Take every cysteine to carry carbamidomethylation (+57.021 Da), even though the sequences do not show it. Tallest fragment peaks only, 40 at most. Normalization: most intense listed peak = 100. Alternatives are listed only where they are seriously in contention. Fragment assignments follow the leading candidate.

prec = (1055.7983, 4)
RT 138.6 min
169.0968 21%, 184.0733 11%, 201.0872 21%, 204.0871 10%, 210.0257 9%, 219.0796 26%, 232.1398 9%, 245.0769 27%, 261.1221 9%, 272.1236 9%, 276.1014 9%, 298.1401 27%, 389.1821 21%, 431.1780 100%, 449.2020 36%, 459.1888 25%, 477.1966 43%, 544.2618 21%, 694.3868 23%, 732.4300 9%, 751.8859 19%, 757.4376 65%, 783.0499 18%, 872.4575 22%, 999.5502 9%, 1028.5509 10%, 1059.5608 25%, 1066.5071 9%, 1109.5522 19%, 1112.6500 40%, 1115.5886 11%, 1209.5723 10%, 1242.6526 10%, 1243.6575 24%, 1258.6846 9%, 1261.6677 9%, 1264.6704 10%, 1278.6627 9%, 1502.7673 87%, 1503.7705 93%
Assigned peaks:
* 431.1780 = y4
* 544.2618 = y5 +L
* 1261.6677 = y11
* 219.0796 = b2 +M[Oxidation]A
* 276.1014 = b3 +G
* 389.1821 = b4 +L
* 245.0769 = y2-18
* 1243.6575 = y11-18
* 298.1401 = int. PAE
Shortlist:
  M[Oxidation]AGLGLYGHYVRPHVGTYLDEAITSIKVYLDKVLPAED: weak, 60%
  anything else: weak, 40%

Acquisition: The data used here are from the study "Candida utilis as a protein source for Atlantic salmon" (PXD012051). The sample comes from Salmo salar. Experimental condition: material: blood plasma. Peptides were produced with trypsin as the protease. Instrument for these spectra: Q Exactive.